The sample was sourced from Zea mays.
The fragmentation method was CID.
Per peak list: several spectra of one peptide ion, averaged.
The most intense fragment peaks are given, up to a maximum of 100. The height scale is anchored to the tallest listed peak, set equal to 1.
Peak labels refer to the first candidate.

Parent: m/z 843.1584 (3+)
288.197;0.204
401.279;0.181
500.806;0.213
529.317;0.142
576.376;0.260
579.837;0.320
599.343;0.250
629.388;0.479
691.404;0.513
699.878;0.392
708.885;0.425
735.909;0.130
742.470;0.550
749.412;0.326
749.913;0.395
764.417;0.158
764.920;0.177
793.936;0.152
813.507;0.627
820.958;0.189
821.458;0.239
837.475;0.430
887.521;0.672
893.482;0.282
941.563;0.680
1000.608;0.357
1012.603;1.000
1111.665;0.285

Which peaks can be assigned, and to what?
288.197 = y2 | 401.279 = y3 | 629.388 = y5 | 742.470 = y6 | 813.507 = y7 | 941.563 = y8 | 1012.603 = y9 | 1111.665 = y10 | 735.909 = y14^2+ | 764.417 = y15^2+ | 820.958 = y16^2+ | 576.376 = b5 | 691.404 = b6 | 887.521 = b8 | 1000.608 = b9 | 500.806 = b9^2+ | 529.317 = b10^2+ | 579.837 = b11^2+ | 708.885 = b14^2+ | 793.936 = b16^2+ | 893.482 = b18^2+ | 599.343 = b12-H2O^2+ | 699.878 = b14-H2O^2+ | 749.412 = b15-H2O^2+ | 837.475 = parent-NH3^3+ | 749.913 = b15-H2O^2+ 13C | 764.920 = y15^2+ 13C | 821.458 = y16^2+ 13C

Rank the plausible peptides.
HVLLLDPVLGTGNSVAQAIDLLIR (very strong, 99%)